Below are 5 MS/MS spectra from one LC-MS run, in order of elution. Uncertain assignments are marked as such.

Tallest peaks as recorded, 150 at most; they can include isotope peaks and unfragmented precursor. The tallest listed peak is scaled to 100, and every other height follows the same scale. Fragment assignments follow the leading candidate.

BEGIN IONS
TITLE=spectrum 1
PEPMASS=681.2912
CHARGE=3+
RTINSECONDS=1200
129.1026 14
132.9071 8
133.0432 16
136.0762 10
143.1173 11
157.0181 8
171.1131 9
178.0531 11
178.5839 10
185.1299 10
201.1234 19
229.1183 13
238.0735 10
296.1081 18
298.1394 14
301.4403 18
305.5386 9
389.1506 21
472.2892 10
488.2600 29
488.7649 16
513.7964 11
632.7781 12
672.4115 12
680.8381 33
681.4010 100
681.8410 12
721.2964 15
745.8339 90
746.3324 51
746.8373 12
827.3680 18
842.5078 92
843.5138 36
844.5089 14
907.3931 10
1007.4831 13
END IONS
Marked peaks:
y6 721.30
y11²⁺ 632.78
y13²⁺ +PE 745.83
y14²⁺ +Y 827.37
y15²⁺ +C(cam) 907.39
b2 +ID 229.12
b3 +C(cam) 389.15
a2 201.12
immonium C(cam) 133.04
immonium Y 136.08
y13²⁺ 13C 746.33
y13²⁺ 13C2 746.84
Proposed sequence: IDC(cam)YPEEGATK(cam)AEC(cam)EGR
Chance of being right: 15%
Other contenders: IDC(cam)YPEE(cam)GATKAEC(cam)EGR (15%); IDC(cam)YPE(cam)EGATKAEC(cam)EGR (5%)
Too few site-determining ions to place the modification firmly.

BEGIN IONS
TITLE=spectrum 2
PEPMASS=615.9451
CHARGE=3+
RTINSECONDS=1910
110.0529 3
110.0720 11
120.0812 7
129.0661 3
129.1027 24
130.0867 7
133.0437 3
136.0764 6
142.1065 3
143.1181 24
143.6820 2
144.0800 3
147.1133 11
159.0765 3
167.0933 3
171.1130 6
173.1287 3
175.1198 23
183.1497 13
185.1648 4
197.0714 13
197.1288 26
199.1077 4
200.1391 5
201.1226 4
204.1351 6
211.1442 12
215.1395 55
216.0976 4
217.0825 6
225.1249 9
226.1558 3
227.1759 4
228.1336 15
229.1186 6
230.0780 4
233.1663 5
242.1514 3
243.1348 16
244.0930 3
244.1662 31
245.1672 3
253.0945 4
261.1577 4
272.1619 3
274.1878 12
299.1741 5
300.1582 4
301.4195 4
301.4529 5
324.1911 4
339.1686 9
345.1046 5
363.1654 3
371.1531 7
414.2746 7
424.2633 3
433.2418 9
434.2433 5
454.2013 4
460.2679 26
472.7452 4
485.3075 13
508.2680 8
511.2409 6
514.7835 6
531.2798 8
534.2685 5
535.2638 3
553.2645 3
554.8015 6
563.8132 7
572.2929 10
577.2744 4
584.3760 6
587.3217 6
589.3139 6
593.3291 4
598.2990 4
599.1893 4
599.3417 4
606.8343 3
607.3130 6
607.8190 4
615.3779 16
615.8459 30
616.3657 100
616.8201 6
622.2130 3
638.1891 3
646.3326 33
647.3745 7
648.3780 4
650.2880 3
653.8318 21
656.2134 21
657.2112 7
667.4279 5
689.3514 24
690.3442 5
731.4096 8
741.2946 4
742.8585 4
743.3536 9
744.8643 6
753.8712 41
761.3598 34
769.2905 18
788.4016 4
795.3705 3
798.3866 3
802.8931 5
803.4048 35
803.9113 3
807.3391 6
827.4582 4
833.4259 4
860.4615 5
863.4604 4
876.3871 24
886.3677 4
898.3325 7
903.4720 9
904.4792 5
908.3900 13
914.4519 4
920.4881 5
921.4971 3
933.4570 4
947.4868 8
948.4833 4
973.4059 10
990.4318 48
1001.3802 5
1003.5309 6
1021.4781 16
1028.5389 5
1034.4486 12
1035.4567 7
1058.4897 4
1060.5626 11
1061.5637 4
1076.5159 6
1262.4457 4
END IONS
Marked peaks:
y1 +K 147.11
y2 +P 244.17
y4 +GL 414.27
y5 +A 485.31
y6 +V 584.38
y7 +M(ox) 731.41
y8 +E 860.46
y9 +S 947.49
y10 +E 1076.52
b5 599.19
b6 +G 656.21
b7 +I 769.29
b8 +E 898.33
y1-H2O 129.10
y1-NH3 130.09
y2-H2O 226.16
b6-H2O 638.19
b11-H2O²⁺ 622.21
a2 167.09
a7 741.29
immonium H 110.07
immonium C(cam) 133.04
y2 13C 245.17
b6 13C 657.21
y9 13C 948.48
Proposed sequence: GHDEC(cam)GIESEM(ox)VAGLPK selected as M+1
Chance of being right: 99%

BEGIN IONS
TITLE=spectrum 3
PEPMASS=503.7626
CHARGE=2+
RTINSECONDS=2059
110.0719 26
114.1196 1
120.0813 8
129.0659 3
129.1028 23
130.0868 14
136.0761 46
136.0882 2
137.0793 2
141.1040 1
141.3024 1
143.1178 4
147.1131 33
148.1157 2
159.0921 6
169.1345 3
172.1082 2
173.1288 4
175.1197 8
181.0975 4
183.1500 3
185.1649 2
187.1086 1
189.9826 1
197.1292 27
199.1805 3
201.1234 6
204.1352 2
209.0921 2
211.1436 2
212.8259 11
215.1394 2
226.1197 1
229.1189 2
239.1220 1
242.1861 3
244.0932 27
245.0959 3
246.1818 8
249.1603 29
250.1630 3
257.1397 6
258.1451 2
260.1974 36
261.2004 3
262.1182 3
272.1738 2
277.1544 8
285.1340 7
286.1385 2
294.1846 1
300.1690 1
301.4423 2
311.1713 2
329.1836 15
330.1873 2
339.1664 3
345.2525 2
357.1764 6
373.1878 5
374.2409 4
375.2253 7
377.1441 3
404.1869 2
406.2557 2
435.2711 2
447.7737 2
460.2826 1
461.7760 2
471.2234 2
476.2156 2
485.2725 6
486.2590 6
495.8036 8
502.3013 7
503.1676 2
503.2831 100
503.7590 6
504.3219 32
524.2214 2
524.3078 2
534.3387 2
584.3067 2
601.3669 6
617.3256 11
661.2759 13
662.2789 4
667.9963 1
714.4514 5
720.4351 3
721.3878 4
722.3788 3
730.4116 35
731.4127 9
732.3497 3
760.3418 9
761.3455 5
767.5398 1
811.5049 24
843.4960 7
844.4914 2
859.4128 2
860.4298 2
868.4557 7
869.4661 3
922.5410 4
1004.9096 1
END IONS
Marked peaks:
y1 +K 147.11
y2 +V 246.18
y3 +V 345.25
y4 +D 460.28
y6 +NF 721.39
y7 +F 868.46
b2 +HF 285.13
b5 +NFD 661.28
b6 +V 760.34
b7 +V 859.41
y1-H2O 129.10
y1-NH3 130.09
a2 257.14
a6 732.35
int. NFD 377.14
int. NFDV 476.22
immonium H 110.07
immonium F 120.08
y1 13C 148.12
a2 13C 258.15
b2 13C 286.14
b5 13C 662.28
b6 13C 761.35
y7 13C 869.47
Proposed sequence: HFNFDVVK selected as M+1
Chance of being right: 99%

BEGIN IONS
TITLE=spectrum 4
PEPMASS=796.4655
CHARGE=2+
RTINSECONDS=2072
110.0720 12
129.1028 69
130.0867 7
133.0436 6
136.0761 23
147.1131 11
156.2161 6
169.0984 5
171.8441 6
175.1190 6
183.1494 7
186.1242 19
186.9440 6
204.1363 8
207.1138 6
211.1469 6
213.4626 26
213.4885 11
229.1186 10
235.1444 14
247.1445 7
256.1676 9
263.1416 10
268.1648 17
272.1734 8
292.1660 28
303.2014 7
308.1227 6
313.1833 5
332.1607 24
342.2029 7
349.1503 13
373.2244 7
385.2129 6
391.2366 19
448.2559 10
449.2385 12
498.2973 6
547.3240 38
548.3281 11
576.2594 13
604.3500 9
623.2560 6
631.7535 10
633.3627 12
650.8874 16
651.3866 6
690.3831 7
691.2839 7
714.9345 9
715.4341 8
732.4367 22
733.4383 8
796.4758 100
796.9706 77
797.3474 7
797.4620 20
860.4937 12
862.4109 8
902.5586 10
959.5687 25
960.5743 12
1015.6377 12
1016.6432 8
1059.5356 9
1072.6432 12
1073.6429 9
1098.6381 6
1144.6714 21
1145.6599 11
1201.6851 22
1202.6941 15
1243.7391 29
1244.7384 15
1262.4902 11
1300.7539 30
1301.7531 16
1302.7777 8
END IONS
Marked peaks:
y1 +K 147.11
y3 +GV 303.20
y5 +PF 547.32
y8 +VQK(cam) 959.57
y9 +I 1072.64
y10 +E 1201.69
y11 +V 1300.75
y11²⁺ 650.89
y12²⁺ +K 714.93
b2 +YK 292.17
b3 +V 391.24
b5 +EI 633.36
b6 +V 732.44
b7 +Q 860.49
y1-H2O 129.10
y1-NH3 130.09
b3-H2O 373.22
int. VEI 342.20
immonium Y 136.08
y5 13C 548.33
y11²⁺ 13C 651.39
y12²⁺ 13C 715.43
b6 13C 733.44
y8 13C 960.57
y9 13C 1073.64
y10 13C 1202.69
y11 13C 1301.75
Proposed sequence: YKVEIVQK(cam)PFGVK
Chance of being right: 70%

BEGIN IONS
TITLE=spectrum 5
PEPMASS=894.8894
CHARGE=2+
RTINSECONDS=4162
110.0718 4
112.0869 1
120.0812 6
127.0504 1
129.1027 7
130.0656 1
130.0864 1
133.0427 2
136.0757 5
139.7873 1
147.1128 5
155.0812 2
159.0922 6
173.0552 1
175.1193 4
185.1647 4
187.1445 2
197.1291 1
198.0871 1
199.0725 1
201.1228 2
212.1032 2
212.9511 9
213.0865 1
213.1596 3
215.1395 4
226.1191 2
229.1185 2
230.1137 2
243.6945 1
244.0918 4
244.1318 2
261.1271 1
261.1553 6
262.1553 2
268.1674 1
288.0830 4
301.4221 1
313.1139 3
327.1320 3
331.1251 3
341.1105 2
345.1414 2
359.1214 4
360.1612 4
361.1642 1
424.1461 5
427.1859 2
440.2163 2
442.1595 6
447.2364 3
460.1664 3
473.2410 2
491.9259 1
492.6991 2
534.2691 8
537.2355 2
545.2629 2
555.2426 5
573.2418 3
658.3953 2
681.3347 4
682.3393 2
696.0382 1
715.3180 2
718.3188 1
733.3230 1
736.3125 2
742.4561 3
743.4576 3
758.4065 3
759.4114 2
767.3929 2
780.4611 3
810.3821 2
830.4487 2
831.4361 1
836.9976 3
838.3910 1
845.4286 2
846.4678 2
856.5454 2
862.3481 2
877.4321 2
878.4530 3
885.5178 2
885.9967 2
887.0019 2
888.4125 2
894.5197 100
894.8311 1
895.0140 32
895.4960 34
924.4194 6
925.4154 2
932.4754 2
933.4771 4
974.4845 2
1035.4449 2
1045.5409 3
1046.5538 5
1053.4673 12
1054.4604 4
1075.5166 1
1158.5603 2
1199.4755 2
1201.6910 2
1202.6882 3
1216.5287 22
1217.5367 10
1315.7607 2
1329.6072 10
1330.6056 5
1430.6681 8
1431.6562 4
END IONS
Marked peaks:
y1 +K 147.11
y2 +N 261.16
y3 +W 447.24
y4 +S 534.27
y5 +F 681.33
y6 +E 810.38
y7 +N 924.42
y8 +E 1053.47
y9 +Y 1216.53
y10 +L 1329.61
y11 +T 1430.67
b3 +DN(deam)G 288.08
b4 +A 359.12
b5 +T 460.17
b6 +L 573.24
b7 +Y 736.31
y1-H2O 129.10
y1-NH3 130.09
y2-NH3 244.13
y8-H2O 1035.44
b4-H2O 341.11
b5-H2O 442.16
b6-H2O 555.24
a4 331.13
int. N(deam)G 173.06
int. TL-CO 187.14
int. TL-H2O 197.13
int. GAT-H2O 212.10
int. TL 215.14
int. GAT 230.11
int. EN 244.09
int. N(deam)GAT 345.14
immonium F 120.08
immonium Y 136.08
immonium W 159.09
y5 13C 682.34
y7 13C 925.42
y9 13C 1217.54
y10 13C 1330.61
Proposed sequence: DN(deam)GATLYENEFSWNK
Chance of being right: 98%

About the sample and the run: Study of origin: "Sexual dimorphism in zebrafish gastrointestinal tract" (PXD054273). Species: Danio rerio. The sample: material: gastrointestinal tract. Protein cleavage by trypsin. Tandem mass spectra were obtained on Q Exactive HF by means of HCD fragmentation.